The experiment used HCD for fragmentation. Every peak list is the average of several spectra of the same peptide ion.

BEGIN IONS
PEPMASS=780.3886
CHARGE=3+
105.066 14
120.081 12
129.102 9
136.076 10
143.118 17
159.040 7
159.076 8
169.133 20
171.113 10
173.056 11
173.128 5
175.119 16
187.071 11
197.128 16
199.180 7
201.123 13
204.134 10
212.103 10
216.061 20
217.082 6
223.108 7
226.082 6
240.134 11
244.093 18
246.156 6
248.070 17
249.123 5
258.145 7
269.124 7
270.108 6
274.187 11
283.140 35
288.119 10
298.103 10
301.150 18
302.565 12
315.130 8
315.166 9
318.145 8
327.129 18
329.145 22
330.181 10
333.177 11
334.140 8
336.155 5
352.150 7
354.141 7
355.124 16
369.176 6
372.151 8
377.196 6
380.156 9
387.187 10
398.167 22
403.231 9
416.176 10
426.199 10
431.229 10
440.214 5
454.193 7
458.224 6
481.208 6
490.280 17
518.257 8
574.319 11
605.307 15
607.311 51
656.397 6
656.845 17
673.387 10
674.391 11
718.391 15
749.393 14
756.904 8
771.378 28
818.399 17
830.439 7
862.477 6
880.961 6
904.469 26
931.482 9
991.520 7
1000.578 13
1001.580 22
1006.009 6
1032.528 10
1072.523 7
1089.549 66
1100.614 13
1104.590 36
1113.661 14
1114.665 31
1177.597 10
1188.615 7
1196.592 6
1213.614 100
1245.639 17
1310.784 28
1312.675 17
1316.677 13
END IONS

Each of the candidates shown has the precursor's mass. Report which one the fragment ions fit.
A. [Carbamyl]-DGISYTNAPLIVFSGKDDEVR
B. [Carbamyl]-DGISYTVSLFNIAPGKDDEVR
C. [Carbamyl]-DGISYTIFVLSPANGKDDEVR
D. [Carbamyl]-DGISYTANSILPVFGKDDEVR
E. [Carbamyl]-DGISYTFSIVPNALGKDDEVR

Chosen: E ([Carbamyl]-DGISYTFSIVPNALGKDDEVR).

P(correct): 99%
Fragment assignments: 120.081 imm F, 136.076 imm Y, 159.040 b1, 175.119 y1, 216.061 b2, 240.134 internal-GIS-18, 258.145 internal-GIS, 274.187 y2, 283.140 internal-PNA, 301.150 a3, 318.145 internal-TFS-18, 329.145 b3, 334.140 internal-SYT-18, 336.155 internal-TFS, 352.150 internal-SYT, 398.167 b4-18, 403.231 y3, 416.176 b4, 518.257 y4, 607.311 y11(2+), 656.845 y12(2+), 756.904 y14(2+), 818.399 y7, 830.439 y15(2+), 880.961 y16(2+), 931.482 y8, 1006.009 y18(2+), 1196.592 y11-17, 1213.614 y11, 1312.675 y12